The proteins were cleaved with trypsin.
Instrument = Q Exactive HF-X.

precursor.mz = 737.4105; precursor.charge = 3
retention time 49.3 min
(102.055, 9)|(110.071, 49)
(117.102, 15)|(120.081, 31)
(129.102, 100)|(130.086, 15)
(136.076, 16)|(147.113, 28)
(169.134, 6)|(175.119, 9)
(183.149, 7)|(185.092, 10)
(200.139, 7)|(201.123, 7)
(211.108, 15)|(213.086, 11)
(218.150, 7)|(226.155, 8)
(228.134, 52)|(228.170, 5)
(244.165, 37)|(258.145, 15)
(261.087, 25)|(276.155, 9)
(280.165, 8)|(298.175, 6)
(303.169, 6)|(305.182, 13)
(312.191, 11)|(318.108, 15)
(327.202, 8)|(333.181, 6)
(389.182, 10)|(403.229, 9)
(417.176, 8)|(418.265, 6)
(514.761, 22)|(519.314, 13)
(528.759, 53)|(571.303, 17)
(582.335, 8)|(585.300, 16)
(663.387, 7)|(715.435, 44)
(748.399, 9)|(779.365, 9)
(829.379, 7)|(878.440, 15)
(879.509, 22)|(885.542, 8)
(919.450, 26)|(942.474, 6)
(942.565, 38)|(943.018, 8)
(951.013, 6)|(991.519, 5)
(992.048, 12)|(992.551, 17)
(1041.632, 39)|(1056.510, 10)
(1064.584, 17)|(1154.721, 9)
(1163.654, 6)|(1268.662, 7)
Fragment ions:
mz,ion
147.113,y1 +K
218.150,y2 +A
305.182,y3 +S
418.265,y4 +L
519.314,y5 +T
715.435,y7 +PV
885.542,y9 +GI
942.565,y10 +G
1041.632,y11 +V
1154.721,y12 +L
992.048,y19++
228.134,b2 +VQ
327.202,b3 +V
919.450,b8
1056.510,b9 +H
528.759,b9++
585.300,b10++ +L
1268.662,b11 +V
748.399,b14++ +GGI
129.102,y1-H2O
130.086,y1-NH3
201.123,y2-NH3
211.108,b2-NH3
200.139,a2
228.170,internal VK
280.165,internal PVT-H2O
298.175,internal PVT
110.071,immonium H
120.081,immonium F
992.551,y19++ isotope
Best candidate: VQVKDSFDHLVGGIPVTLSAK (99%)
Modified residues: none
Molecular formula: C100H164N26O30
Mass error: -0.5 ppm
Bonds covered: 13 of 20
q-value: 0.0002
Neutral mass: 2209.210 Da